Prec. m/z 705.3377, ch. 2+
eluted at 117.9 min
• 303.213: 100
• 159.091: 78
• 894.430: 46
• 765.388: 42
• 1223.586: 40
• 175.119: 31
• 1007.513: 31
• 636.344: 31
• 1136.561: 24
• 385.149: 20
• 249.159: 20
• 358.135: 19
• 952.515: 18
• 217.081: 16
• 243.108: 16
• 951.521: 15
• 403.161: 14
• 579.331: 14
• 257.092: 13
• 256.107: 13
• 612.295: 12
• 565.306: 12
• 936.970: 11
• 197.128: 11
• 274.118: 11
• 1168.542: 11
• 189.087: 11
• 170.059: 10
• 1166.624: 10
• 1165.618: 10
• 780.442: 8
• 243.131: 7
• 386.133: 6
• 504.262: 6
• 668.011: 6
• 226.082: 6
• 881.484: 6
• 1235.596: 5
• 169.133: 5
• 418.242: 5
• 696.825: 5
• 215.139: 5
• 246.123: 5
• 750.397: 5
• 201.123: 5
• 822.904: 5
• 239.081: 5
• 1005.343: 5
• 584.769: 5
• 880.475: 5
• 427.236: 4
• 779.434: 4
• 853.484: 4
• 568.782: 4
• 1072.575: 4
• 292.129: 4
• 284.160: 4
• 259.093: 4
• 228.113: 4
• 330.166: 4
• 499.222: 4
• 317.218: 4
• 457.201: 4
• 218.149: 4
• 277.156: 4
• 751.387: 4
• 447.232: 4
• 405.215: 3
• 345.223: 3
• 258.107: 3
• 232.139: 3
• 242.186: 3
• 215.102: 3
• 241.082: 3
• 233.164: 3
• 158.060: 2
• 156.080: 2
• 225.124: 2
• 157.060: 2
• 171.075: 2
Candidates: {"WSELEEAFDKR": "almost certain, 99%"}
Modified residues: none
Elemental formula: C63H92N16O21
Theoretical neutral mass: 1408.6623 Da
Precursor mass error: -1.0 ppm
Backbone bonds with an ion: 10 of 10
Species: Pseudomonas aeruginosa
Residues whose order the peaks leave open: none
Assignments: 159.09 = W immonium, 175.12 = y1, 189.09 = internal SE-CO, 215.14 = internal EL-CO, 217.08 = internal SE, 225.12 = internal EL-H2O, 241.08 = internal EE-H2O, 243.13 = internal EL, 246.12 = a2, 256.11 = b2-H2O, 259.09 = internal EE, 274.12 = b2, 303.21 = y2, 330.17 = internal SEL, 385.15 = b3-H2O, 403.16 = b3, 418.24 = y3, 504.26 = y8^2, 565.31 = y4, 568.78 = y9^2, 612.30 = y10^2, 636.34 = y5, 696.83 = prec-NH3^2, 765.39 = y6, 894.43 = y7, 1007.51 = y8, 1136.56 = y9, 1223.59 = y10
Apparently also in the isolation window: NQDVATSLGYLAR [z=2] - 243.11 = b2, 358.14 = b3, 457.20 = b4, 951.52 = y9, 1165.62 = y11

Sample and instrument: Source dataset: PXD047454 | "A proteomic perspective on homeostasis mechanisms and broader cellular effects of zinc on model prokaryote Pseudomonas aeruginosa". The specimen is from Pseudomonas aeruginosa PAO1. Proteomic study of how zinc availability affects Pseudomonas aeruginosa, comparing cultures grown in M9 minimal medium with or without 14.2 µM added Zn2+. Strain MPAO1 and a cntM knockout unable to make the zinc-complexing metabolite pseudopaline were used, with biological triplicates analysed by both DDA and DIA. Conditions of this sample: material: cells; medium: M9 minimal medium; time: 16 h (mid-log phase). Proteolysis was carried out with trypsin. The instrument was Q Exactive.